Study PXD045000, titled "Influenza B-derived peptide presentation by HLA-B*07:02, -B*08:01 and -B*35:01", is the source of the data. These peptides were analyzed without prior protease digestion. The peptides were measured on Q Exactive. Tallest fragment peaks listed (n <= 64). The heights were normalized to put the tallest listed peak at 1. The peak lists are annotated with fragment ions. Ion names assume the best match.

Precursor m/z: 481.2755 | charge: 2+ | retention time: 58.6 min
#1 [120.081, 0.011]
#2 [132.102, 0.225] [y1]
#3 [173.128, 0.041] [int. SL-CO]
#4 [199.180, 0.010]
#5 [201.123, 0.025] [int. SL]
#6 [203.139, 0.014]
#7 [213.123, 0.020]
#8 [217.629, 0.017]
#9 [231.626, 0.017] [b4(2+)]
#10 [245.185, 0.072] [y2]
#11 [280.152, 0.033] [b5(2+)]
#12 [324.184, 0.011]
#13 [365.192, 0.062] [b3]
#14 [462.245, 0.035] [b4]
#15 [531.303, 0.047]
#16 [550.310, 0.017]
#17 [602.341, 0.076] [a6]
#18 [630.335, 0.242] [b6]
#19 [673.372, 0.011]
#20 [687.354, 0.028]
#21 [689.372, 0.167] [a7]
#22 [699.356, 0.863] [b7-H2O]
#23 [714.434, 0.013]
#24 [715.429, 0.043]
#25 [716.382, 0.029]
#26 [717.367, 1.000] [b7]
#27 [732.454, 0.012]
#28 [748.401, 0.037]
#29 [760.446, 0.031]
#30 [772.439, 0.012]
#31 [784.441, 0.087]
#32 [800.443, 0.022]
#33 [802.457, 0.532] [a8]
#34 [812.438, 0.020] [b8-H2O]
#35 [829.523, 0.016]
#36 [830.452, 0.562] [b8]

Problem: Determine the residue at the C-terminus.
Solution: Leucine or isoleucine (L/I)

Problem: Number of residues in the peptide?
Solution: It contains 9 residues.

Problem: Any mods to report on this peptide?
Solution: Yes. On the peptide: cyclisation to pyroglutamate on the N-terminus.

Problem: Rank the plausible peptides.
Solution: {"[Gln->pyro-Glu]-QPRPPASLL": "99%"}